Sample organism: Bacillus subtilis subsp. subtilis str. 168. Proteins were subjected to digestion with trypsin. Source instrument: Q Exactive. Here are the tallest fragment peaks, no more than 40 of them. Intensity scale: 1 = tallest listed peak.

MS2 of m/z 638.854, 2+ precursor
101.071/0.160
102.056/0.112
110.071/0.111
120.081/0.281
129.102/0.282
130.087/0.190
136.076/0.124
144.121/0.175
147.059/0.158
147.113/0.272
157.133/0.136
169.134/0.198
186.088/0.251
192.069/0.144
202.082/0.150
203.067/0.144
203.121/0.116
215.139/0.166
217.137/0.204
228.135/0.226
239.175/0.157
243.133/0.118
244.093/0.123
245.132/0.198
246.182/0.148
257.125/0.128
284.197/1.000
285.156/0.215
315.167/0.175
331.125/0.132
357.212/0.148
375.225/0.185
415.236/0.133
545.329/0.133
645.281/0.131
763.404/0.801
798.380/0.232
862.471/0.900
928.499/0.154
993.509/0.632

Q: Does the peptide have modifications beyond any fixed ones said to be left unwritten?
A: No, none to report.

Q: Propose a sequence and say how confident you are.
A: GLLMVMSGIEVK
Certainty: 0.99

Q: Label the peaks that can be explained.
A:
| m/z | ion |
|---|---|
| 102.06 | imm(E) |
| 129.10 | y1-H2O |
| 130.09 | y1-NH3 |
| 147.11 | y1 |
| 215.14 | internal-IE-CO |
| 217.14 | internal-LM-CO |
| 243.13 | internal-IE |
| 245.13 | internal-LM |
| 246.18 | y2 |
| 284.20 | b3 |
| 357.21 | y3-H2O |
| 375.23 | y3 |
| 415.24 | b4 |
| 545.33 | y5 |
| 763.40 | y7 |
| 862.47 | y8 |
| 993.51 | y9 |

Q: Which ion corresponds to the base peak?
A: m/z 284.197, ion b3, the first 3 residues (GLL), charge 1+.

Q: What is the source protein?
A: Probable inactive metalloprotease YmfF (ymfF, O31764), residues 315 to 326.